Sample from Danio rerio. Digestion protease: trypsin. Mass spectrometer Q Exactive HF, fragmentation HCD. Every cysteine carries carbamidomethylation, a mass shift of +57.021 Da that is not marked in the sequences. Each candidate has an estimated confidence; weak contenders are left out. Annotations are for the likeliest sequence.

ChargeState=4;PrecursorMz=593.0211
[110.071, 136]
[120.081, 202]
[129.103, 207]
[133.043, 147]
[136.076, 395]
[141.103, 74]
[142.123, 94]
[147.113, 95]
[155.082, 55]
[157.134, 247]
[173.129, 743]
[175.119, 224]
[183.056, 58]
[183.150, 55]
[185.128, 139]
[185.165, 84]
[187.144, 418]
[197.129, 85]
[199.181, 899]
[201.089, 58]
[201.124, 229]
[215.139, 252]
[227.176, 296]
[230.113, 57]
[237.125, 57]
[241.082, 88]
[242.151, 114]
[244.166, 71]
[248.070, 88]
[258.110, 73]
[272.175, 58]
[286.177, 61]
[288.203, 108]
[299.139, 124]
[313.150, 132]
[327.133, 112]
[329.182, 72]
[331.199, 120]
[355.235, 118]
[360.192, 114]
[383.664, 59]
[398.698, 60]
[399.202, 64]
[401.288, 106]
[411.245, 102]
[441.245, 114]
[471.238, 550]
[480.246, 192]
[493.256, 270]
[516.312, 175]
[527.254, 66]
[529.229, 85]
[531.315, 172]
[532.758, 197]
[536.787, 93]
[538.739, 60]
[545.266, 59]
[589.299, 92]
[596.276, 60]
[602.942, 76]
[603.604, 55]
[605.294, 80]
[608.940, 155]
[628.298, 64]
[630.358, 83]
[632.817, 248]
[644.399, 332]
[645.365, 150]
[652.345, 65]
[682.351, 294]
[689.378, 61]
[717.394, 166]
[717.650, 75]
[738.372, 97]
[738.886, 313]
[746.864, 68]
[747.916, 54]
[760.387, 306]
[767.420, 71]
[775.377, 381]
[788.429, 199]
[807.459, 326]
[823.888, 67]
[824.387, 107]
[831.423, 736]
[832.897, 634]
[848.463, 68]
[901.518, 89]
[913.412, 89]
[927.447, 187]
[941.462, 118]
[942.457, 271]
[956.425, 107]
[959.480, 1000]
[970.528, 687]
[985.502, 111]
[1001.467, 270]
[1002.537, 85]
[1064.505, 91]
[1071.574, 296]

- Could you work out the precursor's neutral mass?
  From (m/z − 1.00728) × 4 we get 2368.055 Da.

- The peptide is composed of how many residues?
  20 amino acid residues.

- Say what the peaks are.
  110.07: imm. H, 133.04: imm. C(cam), 173.13: a2, 175.12: y1, 201.12: b2, 329.18: b3, 411.25: y3, 527.25: b5-H2O, 532.76: y8^2, 545.27: b5, 589.30: y9^2, 608.94: y15^3, 632.82: y10^2, 682.35: y11^2, 746.86: y12^2, 767.42: y6, 775.38: y13^2, 823.89: y14-H2O^2, 824.39: y14-NH3^2, 832.90: y14^2, 913.41: b16-H2O^2, 927.45: y7, 956.43: y16^2, 1064.51: y8

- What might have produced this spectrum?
  SLQESCN(+0.98)GEVSLHCLQDHVR
Est. probability: 0.99